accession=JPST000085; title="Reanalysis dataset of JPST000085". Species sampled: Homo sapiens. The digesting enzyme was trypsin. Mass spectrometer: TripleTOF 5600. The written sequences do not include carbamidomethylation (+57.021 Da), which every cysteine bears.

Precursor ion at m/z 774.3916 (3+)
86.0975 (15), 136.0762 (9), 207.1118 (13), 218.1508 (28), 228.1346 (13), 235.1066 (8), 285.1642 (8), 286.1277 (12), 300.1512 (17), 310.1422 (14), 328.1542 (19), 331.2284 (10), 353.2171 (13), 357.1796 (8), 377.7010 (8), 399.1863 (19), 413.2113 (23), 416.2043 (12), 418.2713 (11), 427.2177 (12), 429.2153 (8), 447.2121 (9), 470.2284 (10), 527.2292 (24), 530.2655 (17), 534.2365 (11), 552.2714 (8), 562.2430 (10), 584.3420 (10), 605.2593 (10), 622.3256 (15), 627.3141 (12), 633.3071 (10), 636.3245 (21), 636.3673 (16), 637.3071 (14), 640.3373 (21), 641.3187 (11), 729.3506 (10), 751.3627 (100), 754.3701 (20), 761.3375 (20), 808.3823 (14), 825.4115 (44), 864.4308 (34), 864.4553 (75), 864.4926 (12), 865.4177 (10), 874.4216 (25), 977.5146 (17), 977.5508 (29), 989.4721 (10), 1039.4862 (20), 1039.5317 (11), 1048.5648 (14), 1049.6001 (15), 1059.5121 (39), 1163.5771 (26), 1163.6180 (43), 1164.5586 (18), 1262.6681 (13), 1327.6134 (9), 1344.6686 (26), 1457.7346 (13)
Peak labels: {"y2 +AK": 218.15, "y3 +L": 331.23, "y4 +S": 418.27, "y7 +DSM": 751.36, "y8 +I": 864.46, "y9 +L": 977.55, "y10 +A": 1048.56, "y11 +D": 1163.62, "y12 +V": 1262.67, "b2 +YA": 235.11, "b5 +PTE": 562.24, "b7 +AQ": 761.34, "b8 +L": 874.42, "b10 +NA": 1059.51, "b13 +VDA": 1344.67, "b14 +L": 1457.73, "b13-17": 1327.61, "a2": 207.11, "int. LN": 228.13, "int. AVDA": 357.18, "int. APTE": 399.19, "imm. L/I": 86.10, "imm. Y": 136.08}
Peptide candidates:
1) YAPTEAQLNAVDALIDSMSLAK (high)
Molecular formula: C101H165N25O35S; Share of listed intensity explained: 47%; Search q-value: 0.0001; Protein match: X-ray repair cross-complementing protein 5 (XRCC5, P13010); Measured neutral mass: 2320.153 Da